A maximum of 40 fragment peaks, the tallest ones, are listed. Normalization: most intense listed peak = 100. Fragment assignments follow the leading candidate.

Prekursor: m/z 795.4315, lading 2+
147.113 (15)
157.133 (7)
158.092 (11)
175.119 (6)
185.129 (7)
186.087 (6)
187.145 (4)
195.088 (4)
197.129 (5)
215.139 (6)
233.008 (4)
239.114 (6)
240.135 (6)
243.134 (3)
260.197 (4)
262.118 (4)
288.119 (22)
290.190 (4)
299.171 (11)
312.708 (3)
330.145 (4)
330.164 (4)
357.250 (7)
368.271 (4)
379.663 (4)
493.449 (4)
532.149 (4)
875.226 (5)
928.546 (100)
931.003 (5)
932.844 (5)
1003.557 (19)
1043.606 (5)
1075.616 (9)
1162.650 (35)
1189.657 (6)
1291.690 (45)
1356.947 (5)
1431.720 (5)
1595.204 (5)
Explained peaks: 175.119 y1, 928.546 y8, 1075.616 y9, 1162.650 y10, 1291.690 y11, 186.087 b2, 299.171 b3, 158.092 a2, 157.133 int AL-CO, 185.129 int AL, 187.145 int LT-CO, 197.129 int LT-H2O, 215.139 int LT, 243.134 int LE, 330.164 int LES
Match: NALESFPELTVITR
Reliability: fairly confident, 90%
Molecular formula: C71H116N18O23
Error: +1.5 ppm
Protein: Glutamine and serine-rich protein 1 (Qser1, A0A338P6K9)
Species: Mus musculus
Neutral mass: 1588.848 Da
Residues the ladder does not order: N1-A2, P7-T13

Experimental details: The sample originates from Mus musculus. The enzyme used for digestion was trypsin. Instrument: Q Exactive HF. Peaks come from MaxQuant's processed lists, in which most multiply charged fragments are given as 1+.